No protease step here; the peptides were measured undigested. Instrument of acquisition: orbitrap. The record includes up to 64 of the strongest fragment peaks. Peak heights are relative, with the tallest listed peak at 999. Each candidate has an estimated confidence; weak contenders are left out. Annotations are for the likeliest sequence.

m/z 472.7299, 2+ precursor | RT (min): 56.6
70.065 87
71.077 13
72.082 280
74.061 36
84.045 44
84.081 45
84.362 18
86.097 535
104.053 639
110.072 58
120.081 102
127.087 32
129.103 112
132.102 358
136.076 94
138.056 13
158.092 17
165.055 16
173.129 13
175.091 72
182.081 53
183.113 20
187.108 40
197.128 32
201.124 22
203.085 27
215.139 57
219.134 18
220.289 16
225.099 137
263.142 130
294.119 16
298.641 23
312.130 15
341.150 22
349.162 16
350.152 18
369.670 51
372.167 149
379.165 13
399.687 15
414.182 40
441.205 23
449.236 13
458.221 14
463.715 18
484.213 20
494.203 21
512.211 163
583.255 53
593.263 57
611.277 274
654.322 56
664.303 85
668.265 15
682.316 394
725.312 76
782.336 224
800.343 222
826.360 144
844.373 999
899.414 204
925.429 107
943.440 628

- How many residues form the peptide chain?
  It contains 9 residues.

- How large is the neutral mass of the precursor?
  943.445 Da, obtained as 2 × (m/z − 1.00728).

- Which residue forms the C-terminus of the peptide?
  Leucine or isoleucine, i.e. L/I.

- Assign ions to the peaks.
  132.102 y1 +L, 263.142 y2 +M, 225.099 b2 +SH, 312.130 b3 +S, 512.211 b5 +EA, 611.277 b6 +V, 682.316 b7 +A, 294.119 b3-H2O, 494.203 b5-H2O, 593.263 b6-H2O, 664.303 b7-H2O, 484.213 a5, 654.322 a7, 175.091 AM-CO internal, 203.085 AM internal, 72.082 imm V, 84.045 imm E-H2O, 86.097 imm L/I, 104.053 imm M, 110.072 imm H

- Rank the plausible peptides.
  SHSEAVAML - 0.99

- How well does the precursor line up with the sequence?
  The mass error is +2.0 ppm, as the calculated m/z is 472.7289.

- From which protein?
  Ligand of Numb protein X 2 (LNX2, Q8N448), residues 531 to 539.

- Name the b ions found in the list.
  b2, b3, b5, b6 and b7.